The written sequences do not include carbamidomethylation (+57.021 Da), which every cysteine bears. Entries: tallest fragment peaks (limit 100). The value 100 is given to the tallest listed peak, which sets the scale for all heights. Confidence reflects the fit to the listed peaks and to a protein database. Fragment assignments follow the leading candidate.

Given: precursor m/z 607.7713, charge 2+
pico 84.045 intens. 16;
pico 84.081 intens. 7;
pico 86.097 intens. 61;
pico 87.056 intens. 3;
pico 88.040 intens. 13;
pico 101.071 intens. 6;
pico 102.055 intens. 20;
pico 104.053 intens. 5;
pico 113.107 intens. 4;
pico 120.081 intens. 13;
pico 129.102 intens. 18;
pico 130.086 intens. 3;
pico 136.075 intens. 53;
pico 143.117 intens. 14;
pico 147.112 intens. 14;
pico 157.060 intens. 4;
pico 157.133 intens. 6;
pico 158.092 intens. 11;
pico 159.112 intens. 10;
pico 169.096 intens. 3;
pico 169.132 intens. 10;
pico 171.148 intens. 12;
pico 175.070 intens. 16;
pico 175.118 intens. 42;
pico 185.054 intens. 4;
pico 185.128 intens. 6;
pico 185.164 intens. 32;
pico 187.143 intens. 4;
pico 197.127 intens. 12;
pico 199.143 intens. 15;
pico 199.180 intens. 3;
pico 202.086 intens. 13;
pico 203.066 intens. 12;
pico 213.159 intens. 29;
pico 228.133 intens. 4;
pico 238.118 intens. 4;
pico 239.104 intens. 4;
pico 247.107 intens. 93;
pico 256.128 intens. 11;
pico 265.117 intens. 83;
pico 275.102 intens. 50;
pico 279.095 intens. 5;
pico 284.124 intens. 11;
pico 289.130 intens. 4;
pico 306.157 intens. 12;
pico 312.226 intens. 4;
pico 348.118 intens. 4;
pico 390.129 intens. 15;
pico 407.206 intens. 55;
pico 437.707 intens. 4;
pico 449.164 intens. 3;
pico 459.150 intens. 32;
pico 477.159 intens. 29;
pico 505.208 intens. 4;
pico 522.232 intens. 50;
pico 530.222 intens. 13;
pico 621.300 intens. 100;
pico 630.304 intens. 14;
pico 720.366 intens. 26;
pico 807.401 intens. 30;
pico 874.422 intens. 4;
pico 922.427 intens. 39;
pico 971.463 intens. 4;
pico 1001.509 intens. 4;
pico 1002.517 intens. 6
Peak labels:
175.118: y1 +R
306.157: y2 +M
407.206: y3 +T
522.232: y4 +D
621.300: y5 +V
720.366: y6 +V
807.401: y7 +S
922.427: y8 +D
158.092: y1-17
289.130: y2-17
505.208: y4-17
275.102: b2-18
390.129: b3-18
477.159: b4-18
102.055: a1
265.117: a2
171.148: VV-28 internal
175.070: DS-28 internal
185.054: DS-18 internal
199.143: VV internal
203.066: DS internal
279.095: YD internal
84.045: E-18 immonium
88.040: D immonium
104.053: M immonium
136.075: Y immonium
Candidate sequences:
#1 EYDSVVDTMR - confident
PTMs: none
Calculated monoisotopic mass: 1213.5285 Da
Bonds covered: 8 of 9
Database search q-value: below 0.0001
From protein: Sulfate adenylyltransferase (PANT1444_LOCUS11596, A0A7S0HQS1)
Protein's organism: Phaeocystis antarctica
Neutral mass: 1213.528 Da
Stretches of unproven order: E1-Y2

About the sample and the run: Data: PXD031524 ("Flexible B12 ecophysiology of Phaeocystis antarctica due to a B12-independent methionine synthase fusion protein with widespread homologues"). The sample was obtained from Phaeocystis antarctica. Proteins were cut into peptides with trypsin. The measurements were made on Q Exactive.